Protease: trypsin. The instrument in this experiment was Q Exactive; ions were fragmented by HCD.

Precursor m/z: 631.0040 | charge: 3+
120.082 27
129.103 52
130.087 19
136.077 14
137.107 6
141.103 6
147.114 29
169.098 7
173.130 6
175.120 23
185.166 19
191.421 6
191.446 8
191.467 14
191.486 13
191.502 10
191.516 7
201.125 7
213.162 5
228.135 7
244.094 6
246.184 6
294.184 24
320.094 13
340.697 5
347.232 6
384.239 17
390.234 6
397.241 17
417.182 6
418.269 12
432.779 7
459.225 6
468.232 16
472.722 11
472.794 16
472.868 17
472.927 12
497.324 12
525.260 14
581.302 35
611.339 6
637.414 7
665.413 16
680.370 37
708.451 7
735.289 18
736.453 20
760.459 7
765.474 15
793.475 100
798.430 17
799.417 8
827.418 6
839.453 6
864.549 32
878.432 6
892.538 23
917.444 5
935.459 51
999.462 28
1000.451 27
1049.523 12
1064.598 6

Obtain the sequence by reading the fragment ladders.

For precursor m/z 631.0040 and charge 3+: neutral mass 1889.990 Da.

y ladder (C-terminus first), start = water + proton (19.018):
y1 147.114: +128.096 = K
y2 246.184: +99.070 = V
y3 347.232: +101.048 = T
y4 418.269: +71.037 = A
y5 581.302: +163.033 = M(+31.99)
y6 680.370: +99.068 = V
y? 999.462: +319.092 = a gap (residues unknown)
From the last y ion to the whole peptide (MH+): 891.54 = a gap (residues unknown)

The b ladder begins at 1.007 (a proton) and is read from the N-terminus:
b2 228.135: +227.128 = maybe A + R, or L/I + N, or Q + V; order not shown
b3 384.239: +156.104 = R
b4 497.324: +113.085 = L/I
b6 665.413: +168.089 = maybe A + P; order not shown
b7 736.453: +71.040 = A
b8 793.475: +57.022 = G
b9 892.538: +99.063 = V
b11 1064.598: +172.060 = maybe D + G; order not shown

b 1064.598 plus y 680.370 differs from the neutral mass plus two protons by 147.04 = M(+15.99)

These steps get as far as [gap 227.128]RL[gap 168.089]AGV[gap 172.060]M[+15.9949]VM[+31.9898]ATVK, leaving the gaps open. Leu and Ile weigh the same, so both are written L.

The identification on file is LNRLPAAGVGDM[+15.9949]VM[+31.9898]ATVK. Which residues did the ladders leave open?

Gap 227.128 -> LN (227.127)
Gap 168.089 -> PA (168.090)
Gap 172.060 -> GD (172.048)
The peptide's calculated mass is 1889.970 Da.

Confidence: 90%
What each peak is: 129.103 = y1-H2O | 130.087 = y1-NH3 | 147.114 = y1 | 201.125 = y4-NH3^2+ | 228.135 = b2 | 246.184 = y2 | 320.094 = internal-GDM[+15.9949] | 347.232 = y3 | 384.239 = b3 | 397.241 = b8^2+ | 418.269 = y4 | 497.324 = b4 | 581.302 = y5 | 665.413 = b6 | 680.370 = y6 | 736.453 = b7 | 793.475 = b8 | 864.549 = a9 | 878.432 = y8-CH4SO | 892.538 = b9 | 935.459 = y9-CH4SO | 999.462 = y9 | 1064.598 = b11